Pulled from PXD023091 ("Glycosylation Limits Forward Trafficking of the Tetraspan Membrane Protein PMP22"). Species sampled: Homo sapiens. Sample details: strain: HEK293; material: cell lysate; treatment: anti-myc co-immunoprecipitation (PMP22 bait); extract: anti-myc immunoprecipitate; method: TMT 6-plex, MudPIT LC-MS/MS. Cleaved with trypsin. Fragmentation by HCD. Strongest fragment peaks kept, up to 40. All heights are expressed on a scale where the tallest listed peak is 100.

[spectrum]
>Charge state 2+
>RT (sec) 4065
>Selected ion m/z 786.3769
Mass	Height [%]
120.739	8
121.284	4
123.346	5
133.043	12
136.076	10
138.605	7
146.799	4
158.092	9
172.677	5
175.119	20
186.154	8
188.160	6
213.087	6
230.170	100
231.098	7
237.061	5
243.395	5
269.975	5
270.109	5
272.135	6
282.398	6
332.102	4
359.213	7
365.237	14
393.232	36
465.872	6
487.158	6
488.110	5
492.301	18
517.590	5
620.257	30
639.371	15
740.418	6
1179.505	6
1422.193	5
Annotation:
y1	175.119
y5	620.257
b1	393.232
b2	492.301
b3	639.371
b4	740.418
y1-NH3	158.092
y2-NH3	272.135
a1	365.237
internal PD	213.087
internal PDG	270.109
internal GNC(cam)	332.102
immonium C(cam)	133.043
immonium Y	136.076
cleaved tag	230.170
Best candidate: (tmt)-YVFTPDGNC(cam)NR
Posterior probability: 0.99
Modifications: a TMT 6/10/11-plex tag on the N-terminus and carbamidomethylation on C9 | Chemical formula: C65[13C]4H103N18[15N]O21S | Theoretical neutral mass: 1570.7401 Da | Mass error: -0.6 ppm | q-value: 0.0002 | Observed mass: 1570.739 Da | Residues the ladder does not order: P5-D6, G7-N10